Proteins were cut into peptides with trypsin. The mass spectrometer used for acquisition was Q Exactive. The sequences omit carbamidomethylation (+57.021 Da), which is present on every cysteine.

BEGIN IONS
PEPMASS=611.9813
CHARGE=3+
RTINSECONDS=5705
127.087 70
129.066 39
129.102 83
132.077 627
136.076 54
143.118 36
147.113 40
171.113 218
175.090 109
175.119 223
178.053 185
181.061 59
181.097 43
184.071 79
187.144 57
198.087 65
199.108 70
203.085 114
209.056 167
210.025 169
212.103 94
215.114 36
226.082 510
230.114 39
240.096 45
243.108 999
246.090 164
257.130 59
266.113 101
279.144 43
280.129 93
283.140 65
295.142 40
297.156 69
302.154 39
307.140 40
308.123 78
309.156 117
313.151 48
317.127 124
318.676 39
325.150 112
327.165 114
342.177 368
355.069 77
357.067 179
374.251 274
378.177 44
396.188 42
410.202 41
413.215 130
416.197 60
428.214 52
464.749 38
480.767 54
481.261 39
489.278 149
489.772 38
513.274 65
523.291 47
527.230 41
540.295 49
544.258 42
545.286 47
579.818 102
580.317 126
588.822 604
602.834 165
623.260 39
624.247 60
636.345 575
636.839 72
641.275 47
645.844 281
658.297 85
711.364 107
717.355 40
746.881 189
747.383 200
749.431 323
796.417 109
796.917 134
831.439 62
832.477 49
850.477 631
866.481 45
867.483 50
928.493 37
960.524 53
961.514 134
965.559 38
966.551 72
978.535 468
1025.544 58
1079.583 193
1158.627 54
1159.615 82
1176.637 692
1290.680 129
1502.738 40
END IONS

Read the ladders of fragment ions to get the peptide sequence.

Converting the precursor at m/z 611.9813 (3+) to neutral mass gives 1832.922 Da.

y series, C-terminal residue first, counted from water plus a proton (19.018):
y1 175.119: +156.101 = R
y3 374.251: +199.132 = tentatively A + K, order unknown
y4 489.278: +115.027 = D
y5 636.345: +147.067 = F
y6 749.431: +113.086 = L/I
y7 850.477: +101.046 = T
y8 978.535: +128.058 = Q
y9 1079.583: +101.048 = T
y10 1176.637: +97.054 = P
y11 1290.680: +114.043 = N
Whole peptide (MH+) minus the last y ion: 543.25 = a gap that this step does not resolve

b series from the N-terminal end, starting value H+ (1.007):
b2 243.108: +242.101 = tentatively N + Q, order unknown
b3 342.177: +99.069 = V
b4 413.215: +71.038 = A
b5 544.258: +131.043 = M
b6 658.297: +114.039 = N

What the steps support is {242.101}VAMNPTQTLFD{199.132}R; they leave the rest open. Any L could be I.

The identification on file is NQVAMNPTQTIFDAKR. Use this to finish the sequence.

Gap 242.101 -> NQ (242.102)
Gap 199.132 -> AK (199.132)
The whole peptide comes to 1832.920 Da, against 1832.922 measured.

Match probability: 99%
Assignments: VA-CO internal = 143.118; VA internal = 171.113; AM-CO internal = 175.090; y1 = 175.119; PT-H2O internal = 181.097; PT internal = 199.108; AM internal = 203.085; NP internal = 212.103; a2 = 215.114; b2-NH3 = 226.082; TQ internal = 230.114; b2 = 243.108; MN internal = 246.090; NPT-H2O internal = 295.142; VAM internal = 302.154; PTQ-H2O internal = 309.156; NPT internal = 313.151; AMN internal = 317.127; y5 2+ = 318.676; b3-NH3 = 325.150; PTQ internal = 327.165; b3 = 342.177; y3 = 374.251; b4-NH3 = 396.188; b4 = 413.215; VAMN internal = 416.197; PTQT internal = 428.214; y8-H2O 2+ = 480.767; y8-NH3 2+ = 481.261; y4 = 489.278; y8 2+ = 489.772; b5-NH3 = 527.230; y9 2+ = 540.295; b5 = 544.258; y10-H2O 2+ = 579.818; y10-H2O 2+ iso1 = 580.317; y10 2+ = 588.822; y5 = 636.345; y11-H2O 2+ = 636.839; b6-NH3 = 641.275; y11 2+ = 645.844; b6 = 658.297; y12 2+ = 711.364; y13 2+ = 746.881; y13 2+ iso1 = 747.383; y6 = 749.431; y14 2+ = 796.417; y14 2+ iso1 = 796.917; y7 = 850.477; y8-H2O = 960.524; y8-NH3 = 961.514; y8 = 978.535; y9 = 1079.583; y10-H2O = 1158.627; y10-NH3 = 1159.615; y10 = 1176.637; y11 = 1290.680